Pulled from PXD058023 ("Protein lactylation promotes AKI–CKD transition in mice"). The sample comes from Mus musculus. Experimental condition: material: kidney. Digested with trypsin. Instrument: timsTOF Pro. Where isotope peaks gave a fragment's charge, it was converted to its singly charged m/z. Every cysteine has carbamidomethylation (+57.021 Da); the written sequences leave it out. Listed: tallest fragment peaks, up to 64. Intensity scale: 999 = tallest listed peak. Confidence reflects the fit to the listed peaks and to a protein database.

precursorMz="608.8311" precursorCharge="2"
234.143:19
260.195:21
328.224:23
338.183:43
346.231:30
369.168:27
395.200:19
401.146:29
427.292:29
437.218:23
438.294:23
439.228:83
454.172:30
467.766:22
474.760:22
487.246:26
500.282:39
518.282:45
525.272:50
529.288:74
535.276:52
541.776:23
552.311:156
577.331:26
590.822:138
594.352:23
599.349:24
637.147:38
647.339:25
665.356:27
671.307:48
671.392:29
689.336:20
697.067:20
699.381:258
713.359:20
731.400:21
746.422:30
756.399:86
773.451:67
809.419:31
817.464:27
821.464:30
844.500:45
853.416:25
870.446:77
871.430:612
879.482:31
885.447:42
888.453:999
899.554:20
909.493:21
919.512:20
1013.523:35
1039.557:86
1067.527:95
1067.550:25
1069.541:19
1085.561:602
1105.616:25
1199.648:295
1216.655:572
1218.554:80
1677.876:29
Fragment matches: 346.231 = y2 | 518.282 = y4 | 665.356 = y5 | 879.482 = y7 | 338.183 = b3 | 439.228 = b4 | 552.311 = b5 | 699.381 = b6 | 756.399 = b7 | 871.430 = b8 | 1085.561 = b9 | 328.224 = y2-H2O | 647.339 = y5-H2O | 853.416 = b8-H2O | 1067.550 = b9-H2O | 1216.655 = p
Rank 1: SLHTLFGDK(+86.04)L (90%)
Precursor mass error: -1.9 ppm
Intensity explained: 47%
Termini: one end was not made by the enzyme
Order taken from the database: S1-H3